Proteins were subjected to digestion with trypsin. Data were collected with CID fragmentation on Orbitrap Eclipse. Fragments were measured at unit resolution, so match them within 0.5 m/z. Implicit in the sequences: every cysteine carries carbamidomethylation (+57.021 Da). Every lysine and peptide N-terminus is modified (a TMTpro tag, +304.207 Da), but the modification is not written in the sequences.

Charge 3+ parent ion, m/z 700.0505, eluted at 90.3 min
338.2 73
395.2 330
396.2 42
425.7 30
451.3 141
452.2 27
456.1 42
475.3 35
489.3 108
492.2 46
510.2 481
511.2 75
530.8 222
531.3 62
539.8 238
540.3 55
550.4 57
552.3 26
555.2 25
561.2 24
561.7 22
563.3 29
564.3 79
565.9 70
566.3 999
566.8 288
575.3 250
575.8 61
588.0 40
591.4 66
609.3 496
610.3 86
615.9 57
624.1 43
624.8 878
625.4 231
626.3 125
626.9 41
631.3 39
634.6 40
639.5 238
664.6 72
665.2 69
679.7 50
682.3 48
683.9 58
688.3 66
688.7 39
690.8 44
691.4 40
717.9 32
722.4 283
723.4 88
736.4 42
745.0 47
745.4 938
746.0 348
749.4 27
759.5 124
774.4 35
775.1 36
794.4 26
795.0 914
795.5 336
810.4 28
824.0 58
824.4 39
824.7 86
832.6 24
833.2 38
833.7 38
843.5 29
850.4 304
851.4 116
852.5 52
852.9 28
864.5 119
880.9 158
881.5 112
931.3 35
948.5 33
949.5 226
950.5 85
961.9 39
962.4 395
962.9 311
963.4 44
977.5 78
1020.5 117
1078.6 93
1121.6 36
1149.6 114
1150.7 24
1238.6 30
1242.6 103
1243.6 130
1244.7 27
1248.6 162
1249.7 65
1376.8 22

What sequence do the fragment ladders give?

Given a precursor m/z of 700.0505 and a charge of 3+, the neutral mass equals 2097.130 Da.

The y-ion series, read from the C-terminus, with a start of 19.018 (water plus a proton):
y2 338.2: +319.2 = tentatively R + Y, order unknown
y3 395.2: +57.0 = G
y4 510.2: +115.0 = D
y5 609.3: +99.1 = V
y6 722.4: +113.1 = L/I
y7 850.4: +128.0 = Q
y8 949.5: +99.1 = V
y9 1020.5: +71.0 = A
y10 1121.6: +101.1 = T
MH+ - last y ion: 976.5 = an unassigned stretch

The b series is read from the N-terminus and starts from a proton (1.007):
b(n) 749.4: +748.4 = an unassigned stretch
b(n) 864.5: +115.1 = D
b(n) 977.5: +113.0 = L/I
b(n) 1078.6: +101.1 = T
b(n) 1149.6: +71.0 = A
b(n) 1248.6: +99.0 = V
b(n) 1376.8: +128.2 = Q

Partial sequence: (748.4 Da)DLTAVQLVDG(319.2 Da). L is written for L/I.

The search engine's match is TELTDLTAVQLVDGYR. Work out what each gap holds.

748.4: [TMTpro]-TELT, 748.429 by calculation
319.2: YR, 319.164 by calculation
Its calculated mass is 2097.128 Da, and the precursor gives 2097.130.

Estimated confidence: near certain
Peak identities: y2 at 338.2, y3 at 395.2, y4 at 510.2, y5 at 609.3, y6 at 722.4, y7 at 850.4, y8 at 949.5, y8^2 at 475.3, y9 at 1020.5, y10 at 1121.6, y10^2 at 561.2, b4 at 749.4, b5 at 864.5, b6 at 977.5, b6^2 at 489.3, b7 at 1078.6, b7^2 at 539.8, b8 at 1149.6, b8^2 at 575.3, b9 at 1248.6, b9^2 at 624.8, b10 at 1376.8, b11^2 at 745.4, b12^2 at 795.0, b14^2 at 880.9, b15^2 at 962.4, y4-18 at 492.2, b8-18^2 at 566.3, y3 isotope at 396.2, y4 isotope at 511.2, y5 isotope at 610.3, y6 isotope at 723.4, y7 isotope at 851.4, y8 isotope at 950.5, b8 isotope at 1150.7, b9 isotope at 1249.7